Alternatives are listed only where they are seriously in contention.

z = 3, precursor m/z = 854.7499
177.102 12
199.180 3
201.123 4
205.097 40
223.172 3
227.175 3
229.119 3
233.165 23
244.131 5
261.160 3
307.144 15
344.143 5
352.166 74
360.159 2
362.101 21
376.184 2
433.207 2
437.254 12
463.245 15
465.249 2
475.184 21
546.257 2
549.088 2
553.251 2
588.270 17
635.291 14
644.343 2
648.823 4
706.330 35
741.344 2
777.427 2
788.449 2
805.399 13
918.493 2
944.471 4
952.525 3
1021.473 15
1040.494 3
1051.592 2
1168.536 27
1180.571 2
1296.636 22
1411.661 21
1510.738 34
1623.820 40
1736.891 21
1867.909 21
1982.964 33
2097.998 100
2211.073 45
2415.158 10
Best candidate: FGFIDDMIIVDKFSEVAGDRC[Carbamidomethyl]K 0.99
Modified residues: carbamidomethylation on C21
Chemical formula: C114H176N28O35S2
Error: -0.6 ppm
Share of listed intensity explained: 91%
Bond coverage: 17 of 21
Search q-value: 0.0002
Species: Nitrososphaera viennensis
Measured neutral mass: 2561.228 Da
Stretches of unproven order: D6-M7, S14-E15, G18-D19, C21-K22
Fragment assignments:
2098.00 → y18
352.17 → b3
2211.07 → y19
1623.82 → y14
205.10 → b2
706.33 → y6
1510.74 → y13
1982.96 → y17
1168.54 → y10
233.17 → int(FI-CO)
1296.64 → y11
1736.89 → y15
1411.66 → y12
475.18 → int(IDDM)
362.10 → int(DDM)
1021.47 → y9
463.25 → y3
307.14 → y2
635.29 → y5
805.40 → y7
437.25 → a4
177.10 → a2
2415.16 → y21
344.14 → int(IDD)
244.13 → int(DK)
201.12 → int(ID-CO)
648.82 → y11 2+
1040.49 → y18-H2O 2+
227.18 → int(II)
199.18 → int(II-CO)
261.16 → int(FI)
229.12 → int(ID)
360.16 → int(DMI)
465.25 → b4
376.18 → int(FID)
433.21 → int(GFID)

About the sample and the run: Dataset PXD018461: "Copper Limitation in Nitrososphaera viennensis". Species of origin: Nitrososphaera viennensis EN76. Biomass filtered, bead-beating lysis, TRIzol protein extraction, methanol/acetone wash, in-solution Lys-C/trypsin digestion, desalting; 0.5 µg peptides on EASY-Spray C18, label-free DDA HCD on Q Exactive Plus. Enzymatic digestion was performed using trypsin. Tandem mass spectra were obtained on Q Exactive Plus. The software merged each recognised isotope cluster into one peak at charge 1.